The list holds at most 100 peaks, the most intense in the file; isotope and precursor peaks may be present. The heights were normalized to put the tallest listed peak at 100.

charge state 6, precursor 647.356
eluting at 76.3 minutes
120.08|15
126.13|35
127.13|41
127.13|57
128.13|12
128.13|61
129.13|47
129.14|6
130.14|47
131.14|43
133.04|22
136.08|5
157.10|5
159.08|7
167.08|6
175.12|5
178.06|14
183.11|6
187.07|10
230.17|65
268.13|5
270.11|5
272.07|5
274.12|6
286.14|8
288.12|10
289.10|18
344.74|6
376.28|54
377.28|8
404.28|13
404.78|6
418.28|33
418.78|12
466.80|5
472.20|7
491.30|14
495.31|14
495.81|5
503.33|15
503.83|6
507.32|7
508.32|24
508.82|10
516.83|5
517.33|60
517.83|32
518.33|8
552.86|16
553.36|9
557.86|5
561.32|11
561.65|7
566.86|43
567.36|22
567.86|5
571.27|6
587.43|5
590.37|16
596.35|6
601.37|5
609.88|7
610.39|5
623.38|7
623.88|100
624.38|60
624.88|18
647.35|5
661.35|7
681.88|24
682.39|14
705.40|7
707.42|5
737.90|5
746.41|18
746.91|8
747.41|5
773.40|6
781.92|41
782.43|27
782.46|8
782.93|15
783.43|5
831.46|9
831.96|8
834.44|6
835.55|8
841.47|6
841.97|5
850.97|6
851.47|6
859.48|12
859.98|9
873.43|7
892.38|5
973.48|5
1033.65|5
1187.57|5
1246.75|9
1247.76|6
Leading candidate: [TMT6plex]-K[TMT6plex]TFPTVNPSTGEVIC[Carbamidomethyl]QVAEGNK[TMT6plex]EDVDK[TMT6plex], probability 99%
Chemical formula: C158[13C]16H284N38[15N]4O54S; Intensity explained: 85%; Bond coverage: 18 of 26; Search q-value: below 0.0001; Protein's organism: Mus musculus; Residues the ladder does not order: P8-E12, V13-Q16, G20-N21
Interpreted peaks: 120.08 [imm F], 126.13 [reporter], 127.13 [reporter], 127.13 [reporter], 128.13 [reporter], 128.13 [reporter], 129.13 [reporter], 129.14 [reporter], 130.14 [reporter], 131.14 [reporter], 133.04 [imm C(cam)], 159.08 [int TG], 187.07 [int GE], 230.17 [whole tag], 268.13 [int PST-H2O], 270.11 [int TGE-H2O], 274.12 [int IC[Carbamidomethyl]], 286.14 [int PST], 288.12 [int TGE], 289.10 [int C[Carbamidomethyl]Q], 344.74 [b2++], 376.28 [y1], 377.28 [y1 isotope], 418.28 [b3++], 418.78 [b3++ isotope], 466.80 [b4++], 472.20 [int PSTGE], 491.30 [y2], 508.32 [b5-H2O++], 508.82 [b5-H2O++ isotope], 517.33 [b5++], 517.83 [b5++ isotope], 518.33 [b5++ 2nd isotope], 557.86 [b6-H2O++], 566.86 [b6++], 567.36 [b6++ isotope], 567.86 [b6++ 2nd isotope], 571.27 [int PSTGEV], 587.43 [b1], 590.37 [y3], 596.35 [y6++], 623.88 [b7++], 624.38 [b7++ isotope], 624.88 [b7++ 2nd isotope], 647.35 [p^6], 681.88 [y8++], 682.39 [y8++ isotope], 705.40 [y4], 707.42 [b9-NH3++], 746.41 [y9++], 746.91 [y9++ isotope], 747.41 [y9++ 2nd isotope], 781.92 [y10++], 782.43 [y10++ isotope], 782.93 [y10++ 2nd isotope], 783.43 [y10++ 3rd isotope], 831.46 [y11++], 831.96 [y11++ isotope], 834.44 [y5], 835.55 [b3], 850.97 [b12-NH3++], 851.47 [b12-NH3++ isotope], 859.48 [b12++], 859.98 [b12++ isotope], 1033.65 [b5], 1246.75 [b7], 1247.76 [b7 isotope]

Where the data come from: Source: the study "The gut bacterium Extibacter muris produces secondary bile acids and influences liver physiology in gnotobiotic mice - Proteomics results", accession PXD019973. Sample species: Mus musculus. The sample: material: liver. Digestion enzyme: trypsin. Recorded on Q Exactive HF.